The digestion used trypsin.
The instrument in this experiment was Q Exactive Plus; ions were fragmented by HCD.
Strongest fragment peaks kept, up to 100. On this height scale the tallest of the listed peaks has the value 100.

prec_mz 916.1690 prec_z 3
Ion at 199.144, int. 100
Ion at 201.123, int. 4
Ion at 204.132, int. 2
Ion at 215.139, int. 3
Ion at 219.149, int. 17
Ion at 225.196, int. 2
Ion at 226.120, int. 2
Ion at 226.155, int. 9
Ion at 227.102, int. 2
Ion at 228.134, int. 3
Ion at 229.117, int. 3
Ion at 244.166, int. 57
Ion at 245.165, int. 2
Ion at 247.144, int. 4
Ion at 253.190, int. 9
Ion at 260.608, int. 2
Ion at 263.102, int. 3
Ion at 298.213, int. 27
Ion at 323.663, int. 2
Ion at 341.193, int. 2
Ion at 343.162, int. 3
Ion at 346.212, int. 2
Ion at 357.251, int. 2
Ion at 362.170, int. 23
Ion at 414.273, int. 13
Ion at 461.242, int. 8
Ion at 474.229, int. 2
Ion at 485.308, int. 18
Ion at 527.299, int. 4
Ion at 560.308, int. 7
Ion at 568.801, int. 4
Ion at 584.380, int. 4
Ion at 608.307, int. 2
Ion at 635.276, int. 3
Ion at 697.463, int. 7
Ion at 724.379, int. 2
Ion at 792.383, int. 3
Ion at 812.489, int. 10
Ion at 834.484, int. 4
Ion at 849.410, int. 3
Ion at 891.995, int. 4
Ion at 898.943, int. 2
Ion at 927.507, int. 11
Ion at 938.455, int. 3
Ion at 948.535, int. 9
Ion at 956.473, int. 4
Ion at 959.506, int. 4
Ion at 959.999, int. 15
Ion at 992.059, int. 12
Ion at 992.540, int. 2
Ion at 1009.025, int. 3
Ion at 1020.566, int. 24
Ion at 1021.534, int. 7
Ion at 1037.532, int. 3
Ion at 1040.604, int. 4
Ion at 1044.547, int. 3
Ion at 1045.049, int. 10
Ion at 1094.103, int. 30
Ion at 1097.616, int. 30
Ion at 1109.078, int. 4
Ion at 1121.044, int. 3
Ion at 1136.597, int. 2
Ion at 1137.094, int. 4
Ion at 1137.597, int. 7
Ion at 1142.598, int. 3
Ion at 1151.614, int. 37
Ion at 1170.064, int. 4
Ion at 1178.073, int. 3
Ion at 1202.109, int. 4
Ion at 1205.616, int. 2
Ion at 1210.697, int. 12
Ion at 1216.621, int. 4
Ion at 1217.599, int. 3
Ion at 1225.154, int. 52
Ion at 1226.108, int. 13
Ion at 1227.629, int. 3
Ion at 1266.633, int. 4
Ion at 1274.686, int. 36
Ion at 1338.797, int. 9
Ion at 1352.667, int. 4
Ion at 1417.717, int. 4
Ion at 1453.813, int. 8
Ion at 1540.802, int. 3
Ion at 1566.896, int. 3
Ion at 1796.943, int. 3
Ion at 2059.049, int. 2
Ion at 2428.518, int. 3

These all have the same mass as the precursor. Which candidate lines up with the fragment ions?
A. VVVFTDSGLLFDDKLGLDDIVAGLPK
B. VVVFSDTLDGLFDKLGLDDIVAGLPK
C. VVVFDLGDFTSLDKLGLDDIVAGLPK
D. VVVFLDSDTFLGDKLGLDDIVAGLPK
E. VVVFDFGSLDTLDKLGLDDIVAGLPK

E, peptide VVVFDFGSLDTLDKLGLDDIVAGLPK.

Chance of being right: 99%
Assignments: b2 (199.144) | internal SL (201.123) | internal TL (215.139) | internal VF-CO (219.149) | y2-H2O (226.155) | internal VAG (228.134) | internal LD (229.117) | y2 (244.166) | internal VF (247.144) | internal FD (263.102) | b3 (298.213) | internal VVF (346.212) | y3 (357.251) | internal VFD (362.170) | y4 (414.273) | internal VVFD (461.242) | y5 (485.308) | b5 (560.308) | y6 (584.380) | y7 (697.463) | y8 (812.489) | y16 2+ (834.484) | y17 2+ (891.995) | y9 (927.507) | y18 2+ (948.535) | b18-NH3 2+ (959.506) | y19 2+ (992.059) | y20 2+ (1020.566) | y10 (1040.604) | y21 2+ (1094.103) | y11 (1097.616) | y22-H2O 2+ (1142.598) | y22 2+ (1151.614) | y12 (1210.697) | y23-NH3 2+ (1216.621) | y23 2+ (1225.154) | y24 2+ (1274.686) | y13 (1338.797) | y14 (1453.813) | y15 (1566.896)